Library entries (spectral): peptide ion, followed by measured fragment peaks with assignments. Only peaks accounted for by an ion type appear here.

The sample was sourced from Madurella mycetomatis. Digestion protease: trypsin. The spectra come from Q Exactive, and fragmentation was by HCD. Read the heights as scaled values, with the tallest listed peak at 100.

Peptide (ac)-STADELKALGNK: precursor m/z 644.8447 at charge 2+
147.113 28 y1
213.087 100 b2-H2O
231.097 22 b2
244.129 18 y2-NH3
270.108 15 internal TAD-H2O
284.123 35 b3-H2O
288.119 42 internal TAD
301.153 11 y3-NH3
302.136 23 b3
316.113 34 internal ADE
318.178 39 y3
399.148 13 b4-H2O
417.162 29 b4
431.261 35 y4
502.298 54 y5
546.201 15 b5
630.398 31 y6
743.482 18 y7
858.424 11 b8
872.536 12 y8
987.548 26 y9
Match probability: 0.90